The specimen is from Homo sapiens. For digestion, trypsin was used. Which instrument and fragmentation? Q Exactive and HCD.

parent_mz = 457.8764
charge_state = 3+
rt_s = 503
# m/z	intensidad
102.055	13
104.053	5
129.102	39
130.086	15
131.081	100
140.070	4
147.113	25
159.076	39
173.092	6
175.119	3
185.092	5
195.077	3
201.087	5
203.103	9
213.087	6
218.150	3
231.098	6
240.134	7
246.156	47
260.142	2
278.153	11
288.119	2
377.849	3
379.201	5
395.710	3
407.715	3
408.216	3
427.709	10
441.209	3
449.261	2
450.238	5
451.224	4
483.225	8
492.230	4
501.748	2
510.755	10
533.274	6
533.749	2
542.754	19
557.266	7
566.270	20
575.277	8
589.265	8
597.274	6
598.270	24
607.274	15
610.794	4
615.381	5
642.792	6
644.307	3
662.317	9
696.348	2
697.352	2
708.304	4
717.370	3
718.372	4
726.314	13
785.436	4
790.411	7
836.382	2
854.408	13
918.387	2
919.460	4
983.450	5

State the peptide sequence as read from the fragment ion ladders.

With m/z 457.8764 and charge 3+, the precursor has a neutral mass of 1370.607 Da.

y series, reading in from the C-terminus, initial value water plus a proton (19.018):
y1 147.113: +128.095 = K
y2 278.153: +131.040 = M
y3 379.201: +101.048 = T
y4 450.238: +71.037 = A
y5 597.274: +147.036 = M(+15.99)
y6 726.314: +129.040 = E
y7 854.408: +128.094 = K
y8 983.450: +129.042 = E
The last y ion falls 388.16 short of MH+, which corresponds to an unread stretch

Reading the b ions from the N-terminus, with a proton (1.007) as the start:
b2 159.076: +158.069 = possibly A + S, or G + T (order not shown)
b3 288.119: +129.043 = E

Across the two ladders, b 288.119 to the complement of y 983.450: 101.05 = T

What the steps support is <gap 158.069>ETEKEM[Oxidation]ATMK; they leave the rest open.

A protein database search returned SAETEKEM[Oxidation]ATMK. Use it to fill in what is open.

158.069 Da is SA, whose residues add up to 158.069.
The peptide's calculated mass is 1370.606 Da.

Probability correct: 99%
Annotated peaks:
102.055 → imm(E)
104.053 → imm(M)
129.102 → y1-H2O
130.086 → y1-NH3
131.081 → a2
147.113 → y1
159.076 → b2
173.092 → int(AT)
201.087 → int(AE)
203.103 → int(ET-CO)
213.087 → int(ET-H2O)
231.098 → int(ET)
260.142 → y2-H2O
278.153 → y2
288.119 → b3
379.201 → y3
395.710 → y7-CH4SO²⁺
427.709 → y7²⁺
450.238 → y4
483.225 → y8-H2O²⁺
492.230 → y8²⁺
510.755 → y9-CH4SO²⁺
533.274 → y5-CH4SO
533.749 → y9-H2O²⁺
542.754 → y9²⁺
575.277 → y10-CH4SO²⁺
597.274 → y5
598.270 → y10-H2O²⁺
607.274 → y10²⁺
610.794 → y11-CH4SO²⁺
642.792 → y11²⁺
662.317 → y6-CH4SO
708.304 → y6-H2O
726.314 → y6
790.411 → y7-CH4SO
854.408 → y7
919.460 → y8-CH4SO
983.450 → y8